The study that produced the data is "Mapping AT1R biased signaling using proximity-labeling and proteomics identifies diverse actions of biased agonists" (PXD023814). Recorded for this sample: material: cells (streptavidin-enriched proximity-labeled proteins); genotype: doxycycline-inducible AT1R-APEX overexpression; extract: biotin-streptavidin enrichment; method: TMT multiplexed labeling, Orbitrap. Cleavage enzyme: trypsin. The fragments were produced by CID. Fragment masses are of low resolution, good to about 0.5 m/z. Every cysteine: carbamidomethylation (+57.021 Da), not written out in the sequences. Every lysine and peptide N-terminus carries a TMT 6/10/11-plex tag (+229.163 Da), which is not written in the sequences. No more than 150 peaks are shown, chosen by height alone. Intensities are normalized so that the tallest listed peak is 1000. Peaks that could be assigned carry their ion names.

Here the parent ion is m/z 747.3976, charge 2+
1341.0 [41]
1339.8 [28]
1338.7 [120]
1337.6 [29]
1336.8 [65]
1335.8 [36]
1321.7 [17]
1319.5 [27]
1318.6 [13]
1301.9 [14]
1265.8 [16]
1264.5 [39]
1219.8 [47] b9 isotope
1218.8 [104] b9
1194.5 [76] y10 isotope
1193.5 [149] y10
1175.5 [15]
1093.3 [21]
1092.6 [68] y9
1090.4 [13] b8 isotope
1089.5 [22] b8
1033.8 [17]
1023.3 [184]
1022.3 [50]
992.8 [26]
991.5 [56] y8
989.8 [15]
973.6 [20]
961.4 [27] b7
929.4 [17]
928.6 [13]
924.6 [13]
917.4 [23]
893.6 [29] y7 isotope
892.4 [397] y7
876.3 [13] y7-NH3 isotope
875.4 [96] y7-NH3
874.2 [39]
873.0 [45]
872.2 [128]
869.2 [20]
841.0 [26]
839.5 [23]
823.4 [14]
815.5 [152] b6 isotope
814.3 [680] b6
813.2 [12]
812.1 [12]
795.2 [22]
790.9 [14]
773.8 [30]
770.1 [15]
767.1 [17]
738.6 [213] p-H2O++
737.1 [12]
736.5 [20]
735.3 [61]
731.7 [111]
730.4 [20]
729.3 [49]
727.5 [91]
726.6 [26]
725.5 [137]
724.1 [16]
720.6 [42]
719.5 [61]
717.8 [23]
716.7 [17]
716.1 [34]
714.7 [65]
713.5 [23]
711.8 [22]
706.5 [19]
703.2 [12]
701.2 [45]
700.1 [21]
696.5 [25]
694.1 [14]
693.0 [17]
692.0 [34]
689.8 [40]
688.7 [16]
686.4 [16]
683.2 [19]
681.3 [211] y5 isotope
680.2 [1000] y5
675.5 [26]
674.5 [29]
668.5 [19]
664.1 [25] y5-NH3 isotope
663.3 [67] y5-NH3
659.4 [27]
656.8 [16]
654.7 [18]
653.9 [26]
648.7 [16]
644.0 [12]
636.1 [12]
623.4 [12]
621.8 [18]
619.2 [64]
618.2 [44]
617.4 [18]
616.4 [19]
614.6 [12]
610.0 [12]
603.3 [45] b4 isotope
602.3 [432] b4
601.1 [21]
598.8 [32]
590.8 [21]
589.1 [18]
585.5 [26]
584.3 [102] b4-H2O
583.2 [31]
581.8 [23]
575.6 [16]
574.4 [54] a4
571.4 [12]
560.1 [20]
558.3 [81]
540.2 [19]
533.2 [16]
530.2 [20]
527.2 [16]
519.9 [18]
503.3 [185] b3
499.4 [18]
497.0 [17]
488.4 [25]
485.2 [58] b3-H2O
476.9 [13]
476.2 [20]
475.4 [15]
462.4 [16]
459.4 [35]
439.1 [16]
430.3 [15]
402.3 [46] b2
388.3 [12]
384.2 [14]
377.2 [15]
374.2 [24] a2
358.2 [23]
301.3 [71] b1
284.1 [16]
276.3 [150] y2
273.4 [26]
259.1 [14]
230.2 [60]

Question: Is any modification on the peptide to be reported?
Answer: None to report.

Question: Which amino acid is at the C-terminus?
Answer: Arginine, symbol R.

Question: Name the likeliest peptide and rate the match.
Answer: ATTVPDFQETR
Assignment confidence: secure, 99%